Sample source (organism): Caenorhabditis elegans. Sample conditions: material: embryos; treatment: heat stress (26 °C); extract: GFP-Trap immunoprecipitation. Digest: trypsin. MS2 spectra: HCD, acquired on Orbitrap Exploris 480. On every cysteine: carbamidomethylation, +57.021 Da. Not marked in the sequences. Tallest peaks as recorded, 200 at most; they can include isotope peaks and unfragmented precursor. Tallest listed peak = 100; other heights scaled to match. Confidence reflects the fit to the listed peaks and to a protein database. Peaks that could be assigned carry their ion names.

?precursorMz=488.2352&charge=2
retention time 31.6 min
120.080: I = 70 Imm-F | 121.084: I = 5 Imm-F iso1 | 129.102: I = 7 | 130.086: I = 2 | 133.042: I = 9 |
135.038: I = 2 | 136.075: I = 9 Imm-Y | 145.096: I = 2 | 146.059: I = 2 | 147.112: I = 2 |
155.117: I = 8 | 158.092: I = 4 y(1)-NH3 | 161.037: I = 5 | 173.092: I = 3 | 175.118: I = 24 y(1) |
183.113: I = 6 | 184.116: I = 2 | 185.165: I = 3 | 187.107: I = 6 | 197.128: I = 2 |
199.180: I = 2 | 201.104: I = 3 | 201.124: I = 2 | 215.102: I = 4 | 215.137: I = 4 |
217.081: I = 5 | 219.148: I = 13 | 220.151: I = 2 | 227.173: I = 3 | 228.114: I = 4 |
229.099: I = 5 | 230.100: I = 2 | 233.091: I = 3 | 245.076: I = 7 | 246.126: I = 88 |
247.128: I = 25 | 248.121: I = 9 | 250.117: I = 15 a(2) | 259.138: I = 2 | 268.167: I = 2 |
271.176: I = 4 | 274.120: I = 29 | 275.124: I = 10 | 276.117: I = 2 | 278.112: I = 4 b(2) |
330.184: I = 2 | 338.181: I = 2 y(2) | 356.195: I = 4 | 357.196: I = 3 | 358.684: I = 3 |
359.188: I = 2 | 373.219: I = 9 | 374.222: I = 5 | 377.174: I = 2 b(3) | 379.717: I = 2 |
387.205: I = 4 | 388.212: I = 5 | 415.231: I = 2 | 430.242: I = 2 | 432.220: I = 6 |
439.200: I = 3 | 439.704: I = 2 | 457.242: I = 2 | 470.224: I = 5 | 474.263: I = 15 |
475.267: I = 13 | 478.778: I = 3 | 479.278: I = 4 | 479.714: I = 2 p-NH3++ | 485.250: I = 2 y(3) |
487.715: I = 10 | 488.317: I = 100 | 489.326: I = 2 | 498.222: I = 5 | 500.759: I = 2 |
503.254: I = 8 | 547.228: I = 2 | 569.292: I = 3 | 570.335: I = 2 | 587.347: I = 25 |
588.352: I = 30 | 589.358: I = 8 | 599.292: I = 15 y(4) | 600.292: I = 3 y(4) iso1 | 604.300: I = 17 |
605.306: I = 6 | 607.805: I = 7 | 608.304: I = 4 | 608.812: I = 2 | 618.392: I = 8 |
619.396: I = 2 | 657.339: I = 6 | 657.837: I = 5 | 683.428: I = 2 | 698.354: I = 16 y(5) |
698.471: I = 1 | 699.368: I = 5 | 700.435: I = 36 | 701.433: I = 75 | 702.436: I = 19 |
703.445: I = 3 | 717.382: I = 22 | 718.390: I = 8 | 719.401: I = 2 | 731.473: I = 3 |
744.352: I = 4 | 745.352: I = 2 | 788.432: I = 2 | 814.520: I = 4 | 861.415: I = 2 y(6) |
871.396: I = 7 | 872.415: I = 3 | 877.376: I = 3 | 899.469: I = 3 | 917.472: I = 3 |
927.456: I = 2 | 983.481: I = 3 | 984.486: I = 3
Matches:
1) NYVNFYR	90%
PTMs: none | Elemental formula: C46H62N12O12 | Calculated monoisotopic mass: 974.4610 Da | Mass error: -5.3 ppm | Matched intensity: 17% | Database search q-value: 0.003 | Protein's organism: Caenorhabditis elegans | Observed mass: 974.456 Da